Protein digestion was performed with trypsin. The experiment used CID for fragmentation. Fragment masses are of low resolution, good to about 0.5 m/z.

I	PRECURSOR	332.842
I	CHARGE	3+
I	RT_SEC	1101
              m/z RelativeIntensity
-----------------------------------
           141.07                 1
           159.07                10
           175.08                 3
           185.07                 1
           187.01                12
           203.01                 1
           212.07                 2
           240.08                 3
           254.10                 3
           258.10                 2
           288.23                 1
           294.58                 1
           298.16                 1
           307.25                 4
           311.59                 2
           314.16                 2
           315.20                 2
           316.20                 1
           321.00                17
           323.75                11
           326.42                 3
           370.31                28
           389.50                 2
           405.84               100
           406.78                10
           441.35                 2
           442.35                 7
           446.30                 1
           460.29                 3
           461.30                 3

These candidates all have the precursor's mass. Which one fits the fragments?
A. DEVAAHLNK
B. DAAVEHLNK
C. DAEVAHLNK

Answer: B (DAAVEHLNK). b and y ions matched in the spectrum: 1 for A, 6 for B and 4 for C.

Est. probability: 98%
Fragment assignments:
a2	159.07
b2	187.01
b3-H2O	240.08
b3	258.10
y5^2	321.00
y6^2	370.31
y7^2	405.84
y8^2	441.35